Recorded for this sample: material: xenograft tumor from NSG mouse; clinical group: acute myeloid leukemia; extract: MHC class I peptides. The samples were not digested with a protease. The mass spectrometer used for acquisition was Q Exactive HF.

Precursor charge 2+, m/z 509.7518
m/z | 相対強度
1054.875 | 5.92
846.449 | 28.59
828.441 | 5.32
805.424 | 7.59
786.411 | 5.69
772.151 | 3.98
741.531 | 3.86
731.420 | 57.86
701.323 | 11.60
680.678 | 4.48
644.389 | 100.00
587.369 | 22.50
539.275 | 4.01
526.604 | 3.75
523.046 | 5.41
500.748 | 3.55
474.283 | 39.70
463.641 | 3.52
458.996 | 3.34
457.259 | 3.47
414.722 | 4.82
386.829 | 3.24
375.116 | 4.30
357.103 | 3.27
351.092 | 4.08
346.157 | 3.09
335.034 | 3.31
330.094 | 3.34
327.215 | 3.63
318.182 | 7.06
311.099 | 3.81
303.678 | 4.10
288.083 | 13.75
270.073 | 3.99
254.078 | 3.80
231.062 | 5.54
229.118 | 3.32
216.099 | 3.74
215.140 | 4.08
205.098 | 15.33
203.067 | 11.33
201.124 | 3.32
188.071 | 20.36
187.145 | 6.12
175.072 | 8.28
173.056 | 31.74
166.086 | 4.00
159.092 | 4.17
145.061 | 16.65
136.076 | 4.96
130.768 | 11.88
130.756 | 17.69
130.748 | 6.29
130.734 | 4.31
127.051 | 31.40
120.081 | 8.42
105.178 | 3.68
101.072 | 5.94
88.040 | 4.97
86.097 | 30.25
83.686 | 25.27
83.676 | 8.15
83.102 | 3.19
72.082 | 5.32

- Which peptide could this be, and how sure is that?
  GDDSGIRLW [high, 99%]

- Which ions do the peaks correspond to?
  Imm-L/I (86.097), Imm-D (88.040), a_2 (145.061), Imm-W (159.092), b_2 (173.056), internal-DS-CO (175.072), internal-DS (203.067), y_1 (205.098), internal-DD (231.062), b_3-H2O (270.073), b_3 (288.083), y_2 (318.182), internal-GIR (327.215), b_4-H2O (357.103), b_4 (375.116), y_7-H2O 2+ (414.722), y_3-NH3 (457.259), y_3 (474.283), precursor-H2O 2+ (500.748), y_4 (587.369), y_5 (644.389), b_7 (701.323), y_6 (731.420), y_7-H2O (828.441), y_7 (846.449)

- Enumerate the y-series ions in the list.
  y1, y2, y3, y4, y5, y6 and y7.

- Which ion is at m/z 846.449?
  The signal at m/z 846.449 corresponds to y_7, namely the last 7 residues (DSGIRLW), charge 1+.

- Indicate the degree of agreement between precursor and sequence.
  Against the calculated m/z of 509.7513, the error is +1.1 ppm.

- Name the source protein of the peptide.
  tRNA (34-2'-O)-methyltransferase regulator WDR6 (WDR6, Q9NNW5), residues 317 to 325.